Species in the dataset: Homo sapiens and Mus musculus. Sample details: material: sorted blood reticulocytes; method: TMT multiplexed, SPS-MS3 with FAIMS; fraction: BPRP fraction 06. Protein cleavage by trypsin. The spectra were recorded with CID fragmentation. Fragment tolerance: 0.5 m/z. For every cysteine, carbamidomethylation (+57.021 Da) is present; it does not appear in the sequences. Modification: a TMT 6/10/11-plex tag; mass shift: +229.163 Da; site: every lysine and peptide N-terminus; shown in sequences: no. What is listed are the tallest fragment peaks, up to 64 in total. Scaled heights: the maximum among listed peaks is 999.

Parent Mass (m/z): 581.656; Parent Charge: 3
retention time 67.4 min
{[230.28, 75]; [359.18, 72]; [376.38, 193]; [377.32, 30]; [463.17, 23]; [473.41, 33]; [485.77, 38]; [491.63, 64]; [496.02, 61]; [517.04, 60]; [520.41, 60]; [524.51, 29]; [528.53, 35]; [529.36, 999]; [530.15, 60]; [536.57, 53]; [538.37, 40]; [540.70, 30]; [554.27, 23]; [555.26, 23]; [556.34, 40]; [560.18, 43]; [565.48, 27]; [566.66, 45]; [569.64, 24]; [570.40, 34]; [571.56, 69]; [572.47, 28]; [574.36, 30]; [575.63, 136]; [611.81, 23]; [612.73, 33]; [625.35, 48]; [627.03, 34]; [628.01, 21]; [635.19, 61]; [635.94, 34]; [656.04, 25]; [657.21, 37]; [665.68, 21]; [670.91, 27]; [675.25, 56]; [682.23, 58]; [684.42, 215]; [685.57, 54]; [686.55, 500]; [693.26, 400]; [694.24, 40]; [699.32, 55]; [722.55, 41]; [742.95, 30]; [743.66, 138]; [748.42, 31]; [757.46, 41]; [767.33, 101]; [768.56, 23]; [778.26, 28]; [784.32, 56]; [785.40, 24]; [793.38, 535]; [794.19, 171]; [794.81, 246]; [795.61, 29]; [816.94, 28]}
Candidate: not identified
Observed mass: 1741.946 Da